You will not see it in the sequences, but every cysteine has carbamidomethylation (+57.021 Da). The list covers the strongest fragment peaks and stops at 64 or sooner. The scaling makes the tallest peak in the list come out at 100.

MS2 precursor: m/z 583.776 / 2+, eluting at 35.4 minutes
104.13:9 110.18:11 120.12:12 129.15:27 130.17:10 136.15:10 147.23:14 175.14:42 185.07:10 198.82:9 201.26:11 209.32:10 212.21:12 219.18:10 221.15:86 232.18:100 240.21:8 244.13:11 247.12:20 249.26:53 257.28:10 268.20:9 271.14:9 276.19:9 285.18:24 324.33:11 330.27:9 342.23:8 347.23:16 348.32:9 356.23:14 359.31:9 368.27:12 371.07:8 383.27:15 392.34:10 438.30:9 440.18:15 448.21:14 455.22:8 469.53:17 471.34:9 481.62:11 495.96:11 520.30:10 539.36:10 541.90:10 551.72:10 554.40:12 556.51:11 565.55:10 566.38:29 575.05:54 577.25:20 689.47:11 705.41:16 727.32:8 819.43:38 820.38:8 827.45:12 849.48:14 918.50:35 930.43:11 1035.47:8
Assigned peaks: 175.14 is y1, 232.18 is y2, 347.23 is y3, 448.21 is y4, 577.25 is y5, 705.41 is y6, 819.43 is y7, 918.50 is y8, 249.26 is b2, 330.27 is b3-18, 221.15 is a2, 575.05 is prec-18^2, 120.12 is immonium F
Candidates:
1. TFVNQETN(deam)GR: 99%
Molecular formula: C48H75N15O19
Theoretical neutral mass: 1165.5364 Da
Intensity explained: 45%
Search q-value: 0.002
Measured neutral mass: 1165.537 Da
Order taken from the database: T1-F2

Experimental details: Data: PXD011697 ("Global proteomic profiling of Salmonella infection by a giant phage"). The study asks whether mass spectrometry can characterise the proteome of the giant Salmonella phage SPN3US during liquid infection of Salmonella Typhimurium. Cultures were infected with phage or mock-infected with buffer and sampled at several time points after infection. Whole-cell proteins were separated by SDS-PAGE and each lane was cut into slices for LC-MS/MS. Sample conditions: organism: Salmonella enterica serovar Typhimurium; material: cells; medium: M9CA medium with glucose. The digestion used trypsin. The instrument in this experiment was Orbitrap Fusion Lumos. Fragments were measured at unit resolution, so match them within 0.5 m/z.